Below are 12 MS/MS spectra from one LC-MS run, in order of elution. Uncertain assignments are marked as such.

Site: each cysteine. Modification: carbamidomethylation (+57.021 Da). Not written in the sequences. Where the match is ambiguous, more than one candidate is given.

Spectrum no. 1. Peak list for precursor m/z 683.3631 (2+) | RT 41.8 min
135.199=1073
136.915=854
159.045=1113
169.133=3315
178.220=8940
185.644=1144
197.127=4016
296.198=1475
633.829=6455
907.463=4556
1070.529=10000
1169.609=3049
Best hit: VPVYCTK(+114.04)TGVK (75%); alternatively VPVYCTKTGVK(+114.04) (10%)
The doubt is over which residue is modified.
Annotation for the first candidate:
  1070.529 y8
  633.829 y10++
  907.463 y7
  197.127 b2
  169.133 a2
  1169.609 y9
  296.198 b3

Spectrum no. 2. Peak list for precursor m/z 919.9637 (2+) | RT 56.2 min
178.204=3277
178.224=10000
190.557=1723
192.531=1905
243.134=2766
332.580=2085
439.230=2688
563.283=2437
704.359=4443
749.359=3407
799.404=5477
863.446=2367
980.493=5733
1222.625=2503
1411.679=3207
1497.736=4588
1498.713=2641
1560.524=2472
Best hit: EIVSGMK(+114.04)YIQHTYR (90%)
Modified residues: a diglycine remnant of ubiquitin on K7 | Formula: C81H127N23O24S | Calculated mass: 1837.9145 Da
Annotation:
  980.493 y7
  1497.736 y11
  704.359 y5
  749.359 y11++
  243.134 b2
  439.230 y3
  1222.625 y8

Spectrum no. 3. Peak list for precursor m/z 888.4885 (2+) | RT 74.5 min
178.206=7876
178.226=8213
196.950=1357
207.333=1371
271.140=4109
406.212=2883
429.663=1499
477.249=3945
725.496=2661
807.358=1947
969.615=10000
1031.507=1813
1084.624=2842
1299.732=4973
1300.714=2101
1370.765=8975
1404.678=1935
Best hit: YK(+114.04)ASQDPFPAAIILK (90%)
Modified residues: a diglycine remnant of ubiquitin on K2 | Formula: C83H130N20O23 | Calculated mass: 1774.9618 Da
Annotation:
  969.615 y9
  1370.765 y13
  1299.732 y12
  477.249 b3
  406.212 b2
  1084.624 y10
  725.496 y7
  807.358 b6

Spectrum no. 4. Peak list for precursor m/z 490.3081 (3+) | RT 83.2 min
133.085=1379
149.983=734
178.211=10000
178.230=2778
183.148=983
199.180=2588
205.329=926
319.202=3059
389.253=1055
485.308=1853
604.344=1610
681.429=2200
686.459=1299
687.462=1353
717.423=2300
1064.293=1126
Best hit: LIALLEVLSQK(+114.04)K (70%); alternatively LIALLEVLSQKK(+114.04) (20%)
The doubt is over which residue is modified.
Annotation for the first candidate:
  199.180 a2
  717.423 y5
  604.344 y4
  389.253 y2

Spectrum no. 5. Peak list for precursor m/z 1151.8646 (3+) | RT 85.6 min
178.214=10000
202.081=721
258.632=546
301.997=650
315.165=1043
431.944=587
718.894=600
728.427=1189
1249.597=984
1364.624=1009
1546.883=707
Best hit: NSLVSENEMMNEK(+114.04)LDQLDGSFDDPNTVVAK (60%)
Annotation:
  728.427 y7
  315.165 b3
  1364.624 y13
  1249.597 y12
  202.081 b2

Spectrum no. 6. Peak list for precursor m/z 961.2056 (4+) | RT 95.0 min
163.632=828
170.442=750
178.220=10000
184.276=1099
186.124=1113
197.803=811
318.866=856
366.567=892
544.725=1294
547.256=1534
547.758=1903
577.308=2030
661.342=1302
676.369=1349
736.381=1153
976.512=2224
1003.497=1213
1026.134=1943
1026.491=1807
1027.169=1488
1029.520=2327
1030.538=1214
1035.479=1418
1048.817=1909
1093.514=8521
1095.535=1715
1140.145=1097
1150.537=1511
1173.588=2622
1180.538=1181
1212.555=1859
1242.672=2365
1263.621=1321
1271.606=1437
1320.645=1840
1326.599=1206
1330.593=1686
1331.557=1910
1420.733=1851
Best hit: K(+114.04)IGYNPDTVAFVPISGWNGDNM(+15.99)LEPSANM(+15.99)PWFK (60%)
Annotation:
  1093.514 y9
  1173.588 b10
  577.308 y4
  547.758 y9++ isotope
  1320.645 b11
  547.256 y9++
  1003.497 b8
  1326.599 y23-NH3++

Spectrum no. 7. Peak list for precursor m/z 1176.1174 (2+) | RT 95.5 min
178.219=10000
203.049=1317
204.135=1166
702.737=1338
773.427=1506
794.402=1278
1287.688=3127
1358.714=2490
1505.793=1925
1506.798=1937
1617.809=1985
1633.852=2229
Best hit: ITGEAFVQFASQELAEK(+114.04)ALGK (90%)
Modified residues: a diglycine remnant of ubiquitin on K17 | Formula: C105H167N27O34 | Calculated mass: 2350.2169 Da
Annotation:
  1287.688 y11
  1358.714 y12
  1633.852 y14
  1506.798 y13 isotope
  1505.793 y13
  204.135 y2

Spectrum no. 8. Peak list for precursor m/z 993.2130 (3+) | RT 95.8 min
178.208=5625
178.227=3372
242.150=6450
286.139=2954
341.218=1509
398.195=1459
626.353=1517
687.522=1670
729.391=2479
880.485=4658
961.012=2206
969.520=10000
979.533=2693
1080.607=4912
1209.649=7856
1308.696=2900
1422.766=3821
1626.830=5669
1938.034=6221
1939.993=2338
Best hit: LQVGEVVTTIPTIGFNVETVTYK(+114.04)NLK (90%)
Modified residues: a diglycine remnant of ubiquitin on K23 | Formula: C135H221N33O42 | Calculated mass: 2976.6172 Da
Annotation:
  969.520 y16++
  1209.649 y9
  242.150 b2
  1938.034 y16
  1626.830 y13
  1080.607 y8
  880.485 y6
  1422.766 y11
  286.139 VGE internal
  961.012 y16-NH3++
  626.353 b6
  341.218 b3

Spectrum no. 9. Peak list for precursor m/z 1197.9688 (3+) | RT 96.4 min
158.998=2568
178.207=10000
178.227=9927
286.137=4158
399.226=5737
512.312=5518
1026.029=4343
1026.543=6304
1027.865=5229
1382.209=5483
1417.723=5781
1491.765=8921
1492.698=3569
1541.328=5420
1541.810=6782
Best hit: DAVLLVFANK(+114.04)QDLPNAMNAAEITDKLGLHSLR (60%)
Annotation:
  1541.810 b13
  1417.723 y25++
  399.226 b4
  512.312 b5
  1382.209 y24++
  1026.029 y19++
  286.137 b3

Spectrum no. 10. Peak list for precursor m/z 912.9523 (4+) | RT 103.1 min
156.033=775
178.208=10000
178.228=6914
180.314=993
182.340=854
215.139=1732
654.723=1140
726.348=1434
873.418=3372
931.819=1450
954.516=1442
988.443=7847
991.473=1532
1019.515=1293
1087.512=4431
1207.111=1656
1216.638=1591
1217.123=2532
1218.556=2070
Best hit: EIYNEKELLQGK(+114.04)LDLLSDTNMVDFAMDVYK (50%); alternatively EIYNEK(+114.04)ELLQGKLDLLSDTNMVDFAMDVYK (10%)
The doubt is over which residue is modified.
Annotation for the first candidate:
  988.443 y8
  1087.512 y9
  873.418 y7
  1218.556 y10
  215.139 a2
  1207.111 b20-H2O++
  726.348 y6
  1019.515 b8

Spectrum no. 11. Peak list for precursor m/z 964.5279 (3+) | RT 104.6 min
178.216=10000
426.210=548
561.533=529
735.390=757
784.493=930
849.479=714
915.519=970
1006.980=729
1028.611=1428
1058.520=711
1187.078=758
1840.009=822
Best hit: ELVSDANQHVK(+114.04)SALASVIMGLSPILGK (60%)
Annotation:
  1028.611 y10
  915.519 y9
  784.493 y8

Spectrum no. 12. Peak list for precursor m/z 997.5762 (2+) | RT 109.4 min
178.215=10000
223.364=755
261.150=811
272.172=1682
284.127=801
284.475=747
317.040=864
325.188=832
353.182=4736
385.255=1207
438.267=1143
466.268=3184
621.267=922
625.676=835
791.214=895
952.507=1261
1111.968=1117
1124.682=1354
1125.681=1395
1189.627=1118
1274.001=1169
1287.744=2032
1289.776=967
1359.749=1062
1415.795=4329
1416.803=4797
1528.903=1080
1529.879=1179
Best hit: (-17.03)-QQLLIGAYAK(+114.04)ALEIIPR (90%)
Modified residues: cyclisation to pyroglutamate on the N-terminus and a diglycine remnant of ubiquitin on K10 | Formula: C92H152N24O25 | Calculated mass: 1993.1360 Da
Annotation:
  1416.803 y12 isotope
  353.182 b3
  1415.795 y12
  466.268 b4
  1287.744 y10
  272.172 y2
  1125.681 y9 isotope
  1124.682 y9
  385.255 y3
  1528.903 y13
  325.188 a3

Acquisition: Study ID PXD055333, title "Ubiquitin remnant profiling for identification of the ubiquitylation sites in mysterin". The sample was taken from Homo sapiens. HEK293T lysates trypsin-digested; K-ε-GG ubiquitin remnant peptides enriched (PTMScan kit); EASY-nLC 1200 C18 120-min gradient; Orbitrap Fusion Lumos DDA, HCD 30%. The peptides come from proteins digested with trypsin. Instrument: Orbitrap Fusion Lumos (fragmentation by HCD).